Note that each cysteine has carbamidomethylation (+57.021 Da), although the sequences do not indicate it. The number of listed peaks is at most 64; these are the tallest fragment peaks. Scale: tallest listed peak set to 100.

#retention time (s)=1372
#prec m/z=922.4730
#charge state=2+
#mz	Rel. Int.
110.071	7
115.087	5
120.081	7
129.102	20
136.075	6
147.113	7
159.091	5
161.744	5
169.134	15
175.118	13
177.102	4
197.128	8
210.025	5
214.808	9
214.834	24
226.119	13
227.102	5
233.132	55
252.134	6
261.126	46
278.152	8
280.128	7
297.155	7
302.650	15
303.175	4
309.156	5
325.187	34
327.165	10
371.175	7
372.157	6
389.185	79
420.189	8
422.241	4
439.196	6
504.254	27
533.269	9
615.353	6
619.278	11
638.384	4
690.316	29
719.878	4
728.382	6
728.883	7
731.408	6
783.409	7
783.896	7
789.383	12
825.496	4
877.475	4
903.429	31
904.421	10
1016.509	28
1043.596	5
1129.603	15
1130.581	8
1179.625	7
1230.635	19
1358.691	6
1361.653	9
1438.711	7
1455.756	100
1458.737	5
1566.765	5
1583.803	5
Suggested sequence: M(ox)IQPQTLLNVADNSGAR
Assignment confidence: 99%
Modifications: oxidation on M1; Monoisotopic mass: 1842.9258 Da; Precursor error: +3.1 ppm; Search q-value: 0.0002; From protein: Large ribosomal subunit protein uL14c (rpl14, B3TN86); Position in protein: 1-17
Labelled peaks:
175.118  y1+
197.128  b2-CH4SO+
226.119  internal-QP
233.132  a2+
261.126  b2+
303.175  y3+
309.156  internal-PQT-H2O
325.187  b3-CH4SO+
327.165  internal-PQT
371.175  b3-H2O+
372.157  b3-NH3+
389.185  b3+
422.241  b4-CH4SO+
504.254  y5+
619.278  y6+
690.316  y7+
719.878  y14-NH3++
728.382  y14++
728.883  y14++ isotope
783.409  y15-H2O++
783.896  y15-NH3++
789.383  y8+
903.429  y9+
1016.509  y10+
1129.603  y11+
1230.635  y12+
1358.691  y13+
1438.711  y14-NH3+
1455.756  y14+
1566.765  y15-NH3+
1583.803  y15+

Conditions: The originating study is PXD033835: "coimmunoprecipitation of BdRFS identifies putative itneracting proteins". The sample material stems from Brachypodium distachyon. Experimental condition: material: leaf; health: healthy; extract: co-immunoprecipitation eluate, in-gel trypsin digest. For digestion, trypsin was used. Instrument: Q Exactive HF; fragmentation: HCD.